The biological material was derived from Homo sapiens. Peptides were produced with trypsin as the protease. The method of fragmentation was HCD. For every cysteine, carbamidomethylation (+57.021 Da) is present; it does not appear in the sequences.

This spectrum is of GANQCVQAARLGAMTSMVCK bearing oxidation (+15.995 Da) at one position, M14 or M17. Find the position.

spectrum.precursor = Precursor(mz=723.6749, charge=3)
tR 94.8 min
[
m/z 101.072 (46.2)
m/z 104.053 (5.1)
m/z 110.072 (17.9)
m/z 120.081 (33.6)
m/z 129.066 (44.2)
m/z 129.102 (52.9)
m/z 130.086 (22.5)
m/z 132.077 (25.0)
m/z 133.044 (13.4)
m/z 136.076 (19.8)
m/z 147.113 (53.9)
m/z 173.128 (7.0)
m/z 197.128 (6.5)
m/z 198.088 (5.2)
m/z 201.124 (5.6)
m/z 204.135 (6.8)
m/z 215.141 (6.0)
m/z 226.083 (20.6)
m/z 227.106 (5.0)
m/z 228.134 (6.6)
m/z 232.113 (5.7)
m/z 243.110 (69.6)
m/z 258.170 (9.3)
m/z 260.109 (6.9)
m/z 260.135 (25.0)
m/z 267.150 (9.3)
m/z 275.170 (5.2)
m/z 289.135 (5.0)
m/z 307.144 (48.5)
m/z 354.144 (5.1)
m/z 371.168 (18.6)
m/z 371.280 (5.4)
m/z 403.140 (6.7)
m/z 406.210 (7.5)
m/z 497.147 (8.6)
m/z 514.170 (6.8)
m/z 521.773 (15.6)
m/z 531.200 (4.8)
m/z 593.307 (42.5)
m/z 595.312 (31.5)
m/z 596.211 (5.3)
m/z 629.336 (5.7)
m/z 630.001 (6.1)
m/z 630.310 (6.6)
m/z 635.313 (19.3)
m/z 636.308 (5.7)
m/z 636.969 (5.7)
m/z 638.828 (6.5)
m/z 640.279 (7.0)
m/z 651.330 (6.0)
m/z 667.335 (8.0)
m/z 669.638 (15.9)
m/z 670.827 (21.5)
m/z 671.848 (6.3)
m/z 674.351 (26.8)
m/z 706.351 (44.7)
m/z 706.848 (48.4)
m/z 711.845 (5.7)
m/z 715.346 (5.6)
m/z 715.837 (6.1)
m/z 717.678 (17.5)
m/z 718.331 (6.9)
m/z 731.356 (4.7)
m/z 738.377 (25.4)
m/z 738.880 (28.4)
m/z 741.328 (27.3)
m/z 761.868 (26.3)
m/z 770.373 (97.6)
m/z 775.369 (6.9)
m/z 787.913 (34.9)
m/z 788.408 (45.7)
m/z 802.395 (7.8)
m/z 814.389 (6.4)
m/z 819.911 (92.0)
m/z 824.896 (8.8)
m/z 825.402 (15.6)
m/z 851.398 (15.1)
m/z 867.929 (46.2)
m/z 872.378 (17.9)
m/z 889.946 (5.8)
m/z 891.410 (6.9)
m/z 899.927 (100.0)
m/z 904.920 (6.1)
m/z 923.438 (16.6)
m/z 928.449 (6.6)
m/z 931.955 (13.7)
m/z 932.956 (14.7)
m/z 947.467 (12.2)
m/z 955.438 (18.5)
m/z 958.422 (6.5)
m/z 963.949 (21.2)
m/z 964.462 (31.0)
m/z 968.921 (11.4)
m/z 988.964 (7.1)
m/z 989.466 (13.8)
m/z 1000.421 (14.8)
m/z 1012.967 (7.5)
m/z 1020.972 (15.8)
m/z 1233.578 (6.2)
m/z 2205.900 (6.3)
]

For y5 at 640.279 and y6 at 741.328, M17 gives a match and placement on M14 gives none. GANQCVQAARLGAMTSM[Oxidation]VCK, modified at M17.

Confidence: confident
Peak assignments: 101.072 is a2 | 104.053 is immonium M | 129.066 is b2 | 129.102 is y1-H2O | 130.086 is y1-NH3 | 133.044 is immonium C(cam) | 147.113 is y1 | 226.083 is b3-NH3 | 228.134 is internal VQ | 232.113 is internal CV-CO | 243.110 is b3 | 260.109 is internal CV | 289.135 is y2-H2O | 307.144 is y2 | 354.144 is b4-NH3 | 371.168 is b4 | 403.140 is internal NQC | 406.210 is y3 | 514.170 is b5-NH3 | 531.200 is b5 | 635.313 is y11^2 | 638.828 is y12-CH4SO^2 | 640.279 is y5 | 670.827 is y12^2 | 674.351 is y13-CH4SO^2 | 706.351 is y13^2 | 706.848 is y13^2 M+1 | 717.678 is p-H2O^3 | 738.377 is y14-CH4SO^2 | 738.880 is y14-CH4SO^2 M+1 | 741.328 is y6 | 761.868 is y14-NH3^2 | 770.373 is y14^2 | 787.913 is y15-CH4SO^2 | 788.408 is y15-CH4SO^2 M+1 | 819.911 is y15^2 | 867.929 is y16-CH4SO^2 | 872.378 is y7 | 891.410 is y16-NH3^2 | 899.927 is y16^2 | 923.438 is b18-NH3^2 | 931.955 is y17-CH4SO^2 | 955.438 is y17-NH3^2 | 963.949 is y17^2 | 1000.421 is y9 | 1020.972 is y18^2